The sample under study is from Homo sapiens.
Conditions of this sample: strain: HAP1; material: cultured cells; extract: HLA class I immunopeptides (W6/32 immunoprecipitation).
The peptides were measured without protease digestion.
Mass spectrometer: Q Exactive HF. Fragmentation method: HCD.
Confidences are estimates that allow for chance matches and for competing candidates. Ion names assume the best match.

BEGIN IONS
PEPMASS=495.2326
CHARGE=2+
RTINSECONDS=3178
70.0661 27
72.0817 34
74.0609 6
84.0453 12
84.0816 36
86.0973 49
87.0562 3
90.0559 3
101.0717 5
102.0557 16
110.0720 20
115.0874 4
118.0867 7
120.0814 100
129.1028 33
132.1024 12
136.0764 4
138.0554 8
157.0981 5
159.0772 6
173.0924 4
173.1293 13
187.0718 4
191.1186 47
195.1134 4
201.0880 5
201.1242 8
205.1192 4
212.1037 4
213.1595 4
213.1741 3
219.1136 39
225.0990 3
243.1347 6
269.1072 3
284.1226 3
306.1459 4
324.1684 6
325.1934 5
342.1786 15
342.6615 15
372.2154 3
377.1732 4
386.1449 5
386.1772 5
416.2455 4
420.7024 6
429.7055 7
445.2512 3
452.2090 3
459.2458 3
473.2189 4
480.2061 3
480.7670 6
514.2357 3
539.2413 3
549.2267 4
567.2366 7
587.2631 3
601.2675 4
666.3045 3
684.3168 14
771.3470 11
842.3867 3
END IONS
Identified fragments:
- imm(F), 120.08
- a2, 191.12
- b2, 219.11
- imm(V), 72.08
- imm(P), 70.07
- imm(H), 110.07
- y6^2+, 342.66
- y3, 342.18
- y6, 684.32
- y7, 771.35
- internal PNMHS, 567.24
- y1, 118.09
- internal AS, 159.08
- y3-18, 324.17
- y7^2+, 386.18
- y2, 205.12
- b3, 306.15
- y4, 473.22
- internal PN, 212.10
- y7-18^2+, 377.17
- internal PNMH, 480.21
- y5, 587.26
- y6-18, 666.30
- internal MH, 269.11
- imm(N), 87.06
- y8, 842.39
- internal HS, 225.10
Proposed peptides:
  FASPNMHSV | 99%
Mods: none
Elemental formula: C43H64N12O13S
Precursor mass error: +7.1 ppm
Share of listed intensity explained: 56%
Bond coverage: 8 of 8
Taxon: Homo sapiens
Order not fixed by the main ion series: none